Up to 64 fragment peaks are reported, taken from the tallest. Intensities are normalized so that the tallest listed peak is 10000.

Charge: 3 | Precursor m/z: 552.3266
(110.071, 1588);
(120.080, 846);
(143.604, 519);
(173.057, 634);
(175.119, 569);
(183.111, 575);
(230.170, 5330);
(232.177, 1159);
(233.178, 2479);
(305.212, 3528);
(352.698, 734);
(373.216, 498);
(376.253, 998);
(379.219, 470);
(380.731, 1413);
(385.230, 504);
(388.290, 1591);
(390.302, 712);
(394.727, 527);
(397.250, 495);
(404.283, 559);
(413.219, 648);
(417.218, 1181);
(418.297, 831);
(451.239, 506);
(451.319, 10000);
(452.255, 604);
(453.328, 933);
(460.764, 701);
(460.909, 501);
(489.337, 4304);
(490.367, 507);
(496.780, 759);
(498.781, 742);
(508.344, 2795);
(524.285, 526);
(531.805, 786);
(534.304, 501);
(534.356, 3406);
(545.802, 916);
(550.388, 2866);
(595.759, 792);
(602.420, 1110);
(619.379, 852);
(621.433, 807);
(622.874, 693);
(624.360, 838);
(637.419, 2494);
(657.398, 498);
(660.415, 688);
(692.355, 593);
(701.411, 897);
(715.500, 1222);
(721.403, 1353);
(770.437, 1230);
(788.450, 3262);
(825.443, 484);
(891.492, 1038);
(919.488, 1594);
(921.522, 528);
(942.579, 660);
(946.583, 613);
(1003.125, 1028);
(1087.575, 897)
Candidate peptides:
1) (+304.21)-ALPDSMVSVK(+304.21) [confident, 99%]
Elemental formula: C61[13C]14H129N13[15N]4O21S; Calculated monoisotopic mass: 1653.9621 Da; Mass error: -2.5 ppm; Share of listed intensity explained: 41%; Backbone bonds with an ion: 8 of 9; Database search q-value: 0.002; Order not shown by the fragments: P3-D4
What each peak is:
(110.071, 1588) [n/a];
(120.080, 846) [n/a];
(143.604, 519) [n/a];
(173.057, 634) [n/a];
(175.119, 569) [n/a];
(183.111, 575) [n/a];
(230.170, 5330) [n/a];
(232.177, 1159) [n/a];
(233.178, 2479) [n/a];
(305.212, 3528) [intact tag];
(352.698, 734) [n/a];
(373.216, 498) [n/a];
(376.253, 998) [b1+];
(379.219, 470) [n/a];
(380.731, 1413) [n/a];
(385.230, 504) [n/a];
(388.290, 1591) [n/a];
(390.302, 712) [n/a];
(394.727, 527) [n/a];
(397.250, 495) [n/a];
(404.283, 559) [n/a];
(413.219, 648) [n/a];
(417.218, 1181) [int. MVSV];
(418.297, 831) [n/a];
(451.239, 506) [n/a];
(451.319, 10000) [y1+];
(452.255, 604) [n/a];
(453.328, 933) [n/a];
(460.764, 701) [n/a];
(460.909, 501) [n/a];
(489.337, 4304) [b2+];
(490.367, 507) [n/a];
(496.780, 759) [n/a];
(498.781, 742) [n/a];
(508.344, 2795) [n/a];
(524.285, 526) [n/a];
(531.805, 786) [n/a];
(534.304, 501) [n/a];
(534.356, 3406) [n/a];
(545.802, 916) [n/a];
(550.388, 2866) [y2+];
(595.759, 792) [n/a];
(602.420, 1110) [n/a];
(619.379, 852) [n/a];
(621.433, 807) [n/a];
(622.874, 693) [n/a];
(624.360, 838) [n/a];
(637.419, 2494) [y3+];
(657.398, 498) [n/a];
(660.415, 688) [n/a];
(692.355, 593) [n/a];
(701.411, 897) [b4+];
(715.500, 1222) [n/a];
(721.403, 1353) [n/a];
(770.437, 1230) [b5-H2O+];
(788.450, 3262) [b5+];
(825.443, 484) [n/a];
(891.492, 1038) [a6+];
(919.488, 1594) [b6+];
(921.522, 528) [n/a];
(942.579, 660) [n/a];
(946.583, 613) [n/a];
(1003.125, 1028) [n/a];
(1087.575, 897) [b8-H2O+]

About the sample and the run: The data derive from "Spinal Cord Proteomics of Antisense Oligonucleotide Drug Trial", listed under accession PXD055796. Material from Homo sapiens was analysed. Recorded for this sample: run type: fraction series; material: spinal cord tissue; extract: high-pH reversed-phase peptide fraction; fraction: 05. The proteins underwent trypsin digestion. Spectra were recorded on Orbitrap Astral using HCD fragmentation.